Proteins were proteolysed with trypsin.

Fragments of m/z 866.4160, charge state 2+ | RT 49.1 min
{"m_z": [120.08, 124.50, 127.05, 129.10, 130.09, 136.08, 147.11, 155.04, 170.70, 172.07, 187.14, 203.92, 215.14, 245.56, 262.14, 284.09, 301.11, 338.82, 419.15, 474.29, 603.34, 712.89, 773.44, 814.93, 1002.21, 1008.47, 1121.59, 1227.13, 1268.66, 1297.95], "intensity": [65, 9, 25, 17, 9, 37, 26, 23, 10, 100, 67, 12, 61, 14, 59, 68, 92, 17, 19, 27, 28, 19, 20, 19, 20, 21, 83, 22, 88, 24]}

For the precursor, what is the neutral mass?
1730.817 Da = 2 × (m/z − 1.00728).

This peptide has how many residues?
Length: 15 residues.

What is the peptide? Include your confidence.
GNEYFSFNGIEVLDK [99%]

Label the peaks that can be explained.
mz,ion
120.08,Imm-F
129.10,y1-H2O
130.09,y1-NH3
136.08,Imm-Y
147.11,y1
155.04,b2-NH3
172.07,b2
262.14,y2
284.09,b3-NH3
301.11,b3
474.29,y4
603.34,y5
773.44,y7
1121.59,y10
1268.66,y11

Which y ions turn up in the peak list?
y1, y2, y4, y5, y7, y10 and y11.